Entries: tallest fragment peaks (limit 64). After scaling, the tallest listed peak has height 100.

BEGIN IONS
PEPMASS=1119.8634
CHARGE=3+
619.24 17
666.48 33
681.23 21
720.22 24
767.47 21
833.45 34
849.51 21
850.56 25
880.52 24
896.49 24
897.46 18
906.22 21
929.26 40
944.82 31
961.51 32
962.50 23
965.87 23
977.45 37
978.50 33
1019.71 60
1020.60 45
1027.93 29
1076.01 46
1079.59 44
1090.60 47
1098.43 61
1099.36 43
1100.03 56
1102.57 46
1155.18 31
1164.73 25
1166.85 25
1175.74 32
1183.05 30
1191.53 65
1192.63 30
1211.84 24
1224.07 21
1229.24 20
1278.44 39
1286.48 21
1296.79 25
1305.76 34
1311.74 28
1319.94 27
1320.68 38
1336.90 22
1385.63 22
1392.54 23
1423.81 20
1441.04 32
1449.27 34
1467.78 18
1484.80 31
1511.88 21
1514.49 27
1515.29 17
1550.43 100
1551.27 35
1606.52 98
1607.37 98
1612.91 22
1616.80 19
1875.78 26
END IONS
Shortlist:
- (pyro)-QVLDNLTMEKSDLEM(ox)QYETLQEELM(ox)ALK | tentative, 55%
- (pyro)-QVLDNLTM(ox)EKSDLEMQYETLQEELM(ox)ALK | tentative, 40%
Annotated peaks (top candidate):
m/z 1606.52: b27²⁺
m/z 1191.53: y10
m/z 1019.71: b17²⁺
m/z 1090.60: y9
m/z 1320.68: y11
m/z 977.45: y8
m/z 666.48: b6
m/z 1441.04: b24²⁺
m/z 944.82: y15²⁺
m/z 1192.63: y10 isotope
m/z 1319.94: b22²⁺
m/z 1514.49: b25²⁺
m/z 720.22: y6
m/z 767.47: b7
m/z 849.51: y7

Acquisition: Sampled organism(s): Arabidopsis thaliana. The proteins had been digested by trypsin. The measurements were made on LTQ Orbitrap Velos. Low-resolution MS/MS; allow 0.5 m/z on fragment masses.